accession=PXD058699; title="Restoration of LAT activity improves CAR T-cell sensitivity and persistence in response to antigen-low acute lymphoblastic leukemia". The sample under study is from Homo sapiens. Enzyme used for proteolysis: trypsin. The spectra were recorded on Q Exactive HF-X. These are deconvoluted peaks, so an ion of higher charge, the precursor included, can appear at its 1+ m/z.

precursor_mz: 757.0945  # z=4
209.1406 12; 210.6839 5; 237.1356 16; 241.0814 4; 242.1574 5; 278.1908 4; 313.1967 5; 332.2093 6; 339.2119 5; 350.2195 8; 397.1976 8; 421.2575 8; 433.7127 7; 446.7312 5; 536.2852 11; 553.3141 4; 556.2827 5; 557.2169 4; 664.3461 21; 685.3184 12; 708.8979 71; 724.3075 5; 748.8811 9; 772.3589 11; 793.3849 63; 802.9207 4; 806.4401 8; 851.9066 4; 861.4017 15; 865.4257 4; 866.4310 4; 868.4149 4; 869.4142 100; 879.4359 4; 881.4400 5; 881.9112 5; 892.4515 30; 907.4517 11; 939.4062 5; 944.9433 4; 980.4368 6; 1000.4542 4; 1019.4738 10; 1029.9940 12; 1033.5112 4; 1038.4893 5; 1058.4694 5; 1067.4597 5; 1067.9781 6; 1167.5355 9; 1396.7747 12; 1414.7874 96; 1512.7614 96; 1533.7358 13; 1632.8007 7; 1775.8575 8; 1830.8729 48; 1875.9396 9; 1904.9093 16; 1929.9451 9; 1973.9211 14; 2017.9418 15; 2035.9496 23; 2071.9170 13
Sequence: HVIADQEVM[Oxidation]ETNRVES[Phospho]VEPSENEASK as its M+2 isotope
Posterior probability: 80%
Also possible: HVIADQEVM[Oxidation]ET[Phospho]NRVESVEPSENEASK as its M+2 isotope (confidence 5%)
Positional isomers that this scan does not fully resolve.
Fragment assignments under the best match:
793.38 → b7
892.45 → b8
664.35 → b6
237.14 → b2
861.40 → y8
209.14 → a2
536.29 → b5
350.22 → b3
421.26 → b4
397.20 → b7++
332.21 → b3-H2O
446.73 → b8++